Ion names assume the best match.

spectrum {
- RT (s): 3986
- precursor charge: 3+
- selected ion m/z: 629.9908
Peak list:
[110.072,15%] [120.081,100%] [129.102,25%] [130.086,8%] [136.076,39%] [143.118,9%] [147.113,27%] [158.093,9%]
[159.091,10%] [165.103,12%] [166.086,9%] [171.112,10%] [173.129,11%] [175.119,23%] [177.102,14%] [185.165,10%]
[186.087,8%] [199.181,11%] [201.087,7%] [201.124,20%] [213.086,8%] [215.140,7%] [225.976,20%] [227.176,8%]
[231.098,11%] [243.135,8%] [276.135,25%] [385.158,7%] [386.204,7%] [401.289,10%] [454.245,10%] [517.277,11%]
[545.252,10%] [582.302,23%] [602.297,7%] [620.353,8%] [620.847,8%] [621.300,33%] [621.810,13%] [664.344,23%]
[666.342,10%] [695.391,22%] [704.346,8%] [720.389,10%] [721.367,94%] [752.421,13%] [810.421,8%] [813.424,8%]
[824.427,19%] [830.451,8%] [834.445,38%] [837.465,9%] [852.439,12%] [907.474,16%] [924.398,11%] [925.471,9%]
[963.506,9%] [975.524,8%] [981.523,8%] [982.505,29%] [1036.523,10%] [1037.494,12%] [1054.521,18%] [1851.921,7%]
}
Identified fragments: 120.081 F immonium; 129.102 y1-H2O; 130.086 y1-NH3; 143.118 int(GL-CO); 147.113 y1; 159.091 W immonium; 171.112 int(GL); 213.086 int(ET-H2O); 215.140 int(LE-CO); 231.098 int(ET); 243.135 int(LE); 386.204 y3-NH3; 454.245 b4; 517.277 y4; 582.302 b5; 664.344 y5; 695.391 b6; 704.346 y6-NH3; 721.367 y6; 824.427 b7; 834.445 y7; 907.474 b8-H2O; 925.471 b8; 963.506 y8; 1036.523 b9-H2O; 1037.494 b9-NH3; 1054.521 b9
Suggested sequence: PGLWQLETEIGFNQQK 99%
Mass error: -1.1 ppm
Bond coverage: 10 of 15
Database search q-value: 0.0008
Measured neutral mass: 1886.951 Da
Residues the ladder does not order: P1-W4, N13-Q15

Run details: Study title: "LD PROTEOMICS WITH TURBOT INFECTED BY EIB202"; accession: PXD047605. Biological source: Scophthalmus maximus. The digesting enzyme was trypsin. Instrument: Q Exactive HF; fragmentation: HCD.